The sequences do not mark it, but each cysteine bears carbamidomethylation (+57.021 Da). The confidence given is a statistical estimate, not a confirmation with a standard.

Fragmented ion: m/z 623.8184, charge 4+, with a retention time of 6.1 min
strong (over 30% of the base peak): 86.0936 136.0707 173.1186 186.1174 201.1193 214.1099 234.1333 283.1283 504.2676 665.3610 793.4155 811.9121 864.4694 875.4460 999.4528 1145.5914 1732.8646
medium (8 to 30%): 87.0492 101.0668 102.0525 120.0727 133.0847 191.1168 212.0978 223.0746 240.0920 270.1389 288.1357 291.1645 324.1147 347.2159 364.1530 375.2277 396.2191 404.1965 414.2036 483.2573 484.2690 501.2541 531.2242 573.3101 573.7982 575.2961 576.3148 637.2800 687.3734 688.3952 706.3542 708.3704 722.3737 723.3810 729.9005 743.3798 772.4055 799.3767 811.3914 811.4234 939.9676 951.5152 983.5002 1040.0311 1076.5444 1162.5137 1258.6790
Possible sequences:
1) NVSLSIEQYEKIHEAYQILSK (confidence 90%)
Molecular formula: C112H178N28O36 | Monoisotopic mass: 2491.2959 Da | Mass error: -20.6 ppm | Share of listed intensity explained: 43% | Bond coverage: 12 of 20 | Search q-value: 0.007 | Observed mass: 2491.244 Da | Order taken from the database: S3-L4, K11-H13, E14-I18, S20-K21
What each peak is: [(234.1333, "y2"), (347.2159, "y3"), (951.5152, "y8"), (665.3610, "y11^2"), (729.9005, "y12^2"), (811.4234, "y13^2"), (875.4460, "y14^2"), (939.9676, "y15^2"), (1040.0311, "y17^2"), (793.4155, "y20^3"), (214.1099, "b2"), (501.2541, "b5"), (743.3798, "b7"), (1732.8646, "y14-17"), (283.1283, "b3-18"), (396.2191, "b4-18"), (483.2573, "b5-18"), (186.1174, "a2"), (86.0936, "imm. L/I"), (101.0668, "imm. Q"), (102.0525, "imm. E"), (136.0707, "imm. Y"), (811.9121, "y13^2 M+1")]

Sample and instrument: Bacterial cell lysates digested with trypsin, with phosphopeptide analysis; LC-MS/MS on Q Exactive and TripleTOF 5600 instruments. The sample: organism: Helicobacter pylori. Cleavage enzyme: trypsin.